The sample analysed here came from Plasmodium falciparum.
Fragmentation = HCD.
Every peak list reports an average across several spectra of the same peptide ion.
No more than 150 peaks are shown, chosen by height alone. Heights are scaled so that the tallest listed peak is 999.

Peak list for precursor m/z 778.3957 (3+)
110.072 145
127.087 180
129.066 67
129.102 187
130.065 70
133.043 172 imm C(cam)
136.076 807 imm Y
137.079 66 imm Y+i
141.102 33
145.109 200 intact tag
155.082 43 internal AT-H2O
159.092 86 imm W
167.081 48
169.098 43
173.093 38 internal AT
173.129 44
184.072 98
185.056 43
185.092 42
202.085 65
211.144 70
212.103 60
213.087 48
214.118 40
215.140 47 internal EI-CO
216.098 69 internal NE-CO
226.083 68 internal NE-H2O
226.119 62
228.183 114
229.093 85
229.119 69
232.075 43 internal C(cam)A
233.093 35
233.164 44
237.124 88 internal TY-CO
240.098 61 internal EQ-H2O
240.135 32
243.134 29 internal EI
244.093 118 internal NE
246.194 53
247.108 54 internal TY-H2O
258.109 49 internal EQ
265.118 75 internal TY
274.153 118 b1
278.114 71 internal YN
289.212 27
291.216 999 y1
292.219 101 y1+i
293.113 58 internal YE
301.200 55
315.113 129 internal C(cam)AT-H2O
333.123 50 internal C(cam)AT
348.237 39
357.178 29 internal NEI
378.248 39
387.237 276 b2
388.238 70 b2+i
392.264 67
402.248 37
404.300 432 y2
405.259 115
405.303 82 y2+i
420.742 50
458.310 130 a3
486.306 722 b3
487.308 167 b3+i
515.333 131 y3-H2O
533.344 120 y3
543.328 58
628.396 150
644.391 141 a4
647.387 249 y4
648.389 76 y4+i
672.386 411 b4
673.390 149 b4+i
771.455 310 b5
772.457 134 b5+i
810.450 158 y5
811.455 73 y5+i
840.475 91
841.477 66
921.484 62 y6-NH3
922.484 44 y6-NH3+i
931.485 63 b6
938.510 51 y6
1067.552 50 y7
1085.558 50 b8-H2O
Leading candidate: (itraq4)-ELVWVC(cam)ATYEQYNEIK(itraq4) [firm, 99%]
Molecular formula: C101[13C]6H161N23[15N]2O31S
Bond coverage: 13 of 15